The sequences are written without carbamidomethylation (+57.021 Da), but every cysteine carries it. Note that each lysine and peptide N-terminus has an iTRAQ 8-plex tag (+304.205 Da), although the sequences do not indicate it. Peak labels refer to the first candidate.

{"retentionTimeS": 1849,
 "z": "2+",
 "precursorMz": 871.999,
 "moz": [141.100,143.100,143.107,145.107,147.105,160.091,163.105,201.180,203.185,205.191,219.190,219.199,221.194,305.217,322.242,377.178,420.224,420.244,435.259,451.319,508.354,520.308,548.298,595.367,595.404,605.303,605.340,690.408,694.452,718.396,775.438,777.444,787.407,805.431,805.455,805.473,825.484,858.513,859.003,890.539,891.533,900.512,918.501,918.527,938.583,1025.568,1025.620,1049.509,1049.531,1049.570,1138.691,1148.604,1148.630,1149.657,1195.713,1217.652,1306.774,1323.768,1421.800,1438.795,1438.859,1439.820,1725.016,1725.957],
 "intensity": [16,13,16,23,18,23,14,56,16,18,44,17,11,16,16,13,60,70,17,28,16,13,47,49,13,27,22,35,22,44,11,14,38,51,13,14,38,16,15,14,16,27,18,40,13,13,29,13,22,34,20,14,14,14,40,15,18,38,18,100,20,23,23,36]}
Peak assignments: 451.319 [y1], 595.367 [y3], 694.452 [y4], 825.484 [y5], 938.583 [y6], 1025.620 [y7], 1138.691 [y8], 1195.713 [y9], 1323.768 [y10], 420.244 [b1], 548.298 [b2], 718.396 [b4], 805.431 [b5], 918.527 [b6], 1049.570 [b7], 1148.630 [b8], 900.512 [b6-H2O], 1217.652 [b9-H2O], 520.308 [a2], 690.408 [a4], 777.444 [a5], 305.217 [intact tag]
Possible sequences:
- DQGLSIMVSGK (confidence 0.99)
PTMs: only the fixed ones
Elemental formula: C61[13C]14H131N19[15N]2O23S
Theoretical neutral mass: 1741.9858 Da
Explained intensity: 43%
Bonds covered: 9 of 10
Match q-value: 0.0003
Organism: Mus musculus
Neutral mass: 1741.983 Da

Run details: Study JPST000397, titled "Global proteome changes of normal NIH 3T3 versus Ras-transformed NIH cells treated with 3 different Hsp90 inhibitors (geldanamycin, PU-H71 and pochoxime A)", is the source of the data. The sample was obtained from Mus musculus. Sample conditions: material: cultured fibroblast cells; time: 24 h treatment; medium: DMEM with 10% fetal bovine serum; mixed in run: normal NIH-3T3 and Ras-transformed NIH-3T3 cells treated with vehicle (DMSO), geldanamycin, PU-H71 or pochoxime A. Peptides were produced with trypsin as the protease. Tandem mass spectra were obtained on TripleTOF 5600.